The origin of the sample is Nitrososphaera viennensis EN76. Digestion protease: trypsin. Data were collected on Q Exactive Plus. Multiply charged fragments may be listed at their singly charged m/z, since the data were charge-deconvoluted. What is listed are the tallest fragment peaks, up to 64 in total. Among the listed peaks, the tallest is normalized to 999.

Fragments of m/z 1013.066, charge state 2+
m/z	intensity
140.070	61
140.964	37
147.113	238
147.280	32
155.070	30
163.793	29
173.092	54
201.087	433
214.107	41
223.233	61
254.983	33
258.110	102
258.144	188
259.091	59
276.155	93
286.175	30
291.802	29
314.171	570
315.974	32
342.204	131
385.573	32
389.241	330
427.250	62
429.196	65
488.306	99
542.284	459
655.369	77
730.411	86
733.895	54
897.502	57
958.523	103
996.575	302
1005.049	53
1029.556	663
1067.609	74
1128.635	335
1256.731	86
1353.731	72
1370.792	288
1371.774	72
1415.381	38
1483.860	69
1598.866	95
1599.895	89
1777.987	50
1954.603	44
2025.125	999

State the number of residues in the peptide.
19 residues in total.

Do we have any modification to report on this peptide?
No reportable modification.

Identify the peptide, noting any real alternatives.
AEIIDINKVALDNGAVLEK (confidence 99%)

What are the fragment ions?
2025.125 precursor, 1029.556 y10, 314.171 b3, 542.284 b5, 201.087 b2, 1128.635 y11, 389.241 y3, 996.575 b9, 147.113 y1, 258.144 y2-H2O, 342.204 int IID, 958.523 y9, 488.306 y4, 1598.866 y15, 276.155 y2, 730.411 y7, 1256.731 y12, 655.369 b6, 1067.609 b10, 1353.731 y13-NH3, 1483.860 y14, 427.250 b4, 897.502 b8, 733.895 b14^2, 173.092 a2, 286.175 a3

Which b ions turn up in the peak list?
b2, b3, b4, b5, b6, b8, b9, b10 and b14.

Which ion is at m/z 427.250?
The m/z 427.250 peak is b4, meaning the first 4 residues (AEII), charge 1+.